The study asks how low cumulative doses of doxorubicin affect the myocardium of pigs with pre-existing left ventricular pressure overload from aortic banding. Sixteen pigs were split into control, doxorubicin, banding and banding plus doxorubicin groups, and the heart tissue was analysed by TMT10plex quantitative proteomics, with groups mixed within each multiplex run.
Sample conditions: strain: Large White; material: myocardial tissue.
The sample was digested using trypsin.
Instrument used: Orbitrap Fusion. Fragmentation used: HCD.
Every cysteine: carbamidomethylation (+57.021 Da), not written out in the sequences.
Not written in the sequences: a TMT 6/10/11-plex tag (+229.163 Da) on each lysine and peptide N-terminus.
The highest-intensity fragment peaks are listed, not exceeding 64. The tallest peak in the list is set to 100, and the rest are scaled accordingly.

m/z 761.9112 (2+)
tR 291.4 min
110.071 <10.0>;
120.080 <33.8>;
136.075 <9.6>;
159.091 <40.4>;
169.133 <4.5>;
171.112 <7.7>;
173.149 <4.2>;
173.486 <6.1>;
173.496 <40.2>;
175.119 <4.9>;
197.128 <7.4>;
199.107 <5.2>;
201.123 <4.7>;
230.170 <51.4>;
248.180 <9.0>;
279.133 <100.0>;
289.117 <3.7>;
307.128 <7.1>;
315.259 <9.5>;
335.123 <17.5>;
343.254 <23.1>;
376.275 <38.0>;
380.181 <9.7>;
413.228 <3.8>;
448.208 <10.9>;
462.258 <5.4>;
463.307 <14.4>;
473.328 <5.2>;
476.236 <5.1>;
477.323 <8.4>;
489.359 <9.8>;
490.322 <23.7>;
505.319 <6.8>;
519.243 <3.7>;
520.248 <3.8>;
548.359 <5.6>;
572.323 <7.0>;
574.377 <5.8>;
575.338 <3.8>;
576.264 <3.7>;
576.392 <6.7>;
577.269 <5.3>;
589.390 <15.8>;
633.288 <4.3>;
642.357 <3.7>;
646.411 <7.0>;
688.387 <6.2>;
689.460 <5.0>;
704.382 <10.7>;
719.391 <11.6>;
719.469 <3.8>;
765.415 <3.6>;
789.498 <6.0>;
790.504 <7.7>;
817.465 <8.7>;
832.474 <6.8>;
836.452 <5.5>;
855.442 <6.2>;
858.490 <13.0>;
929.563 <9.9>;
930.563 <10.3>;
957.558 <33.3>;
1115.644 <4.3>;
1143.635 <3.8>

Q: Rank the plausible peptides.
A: LFVGDPVWTPY (confident)

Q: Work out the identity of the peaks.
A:
m/z 120.080: imm. F
m/z 136.075: imm. Y
m/z 159.091: imm. W
m/z 169.133: int. PV-CO
m/z 171.112: int. TP-CO
m/z 197.128: int. PV
m/z 199.107: int. TP
m/z 230.170: cleaved tag
m/z 279.133: y2+
m/z 315.259: a1+
m/z 343.254: b1+
m/z 380.181: y3+
m/z 490.322: b2+
m/z 589.390: b3+
m/z 646.411: b4+
m/z 858.490: b6+
m/z 929.563: a7+
m/z 930.563: a7+ isotope
m/z 957.558: b7+
m/z 1115.644: a8+
m/z 1143.635: b8+

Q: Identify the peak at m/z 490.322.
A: That's b2+ at m/z 490.322, in other words the first 2 residues (LF), charge 1+.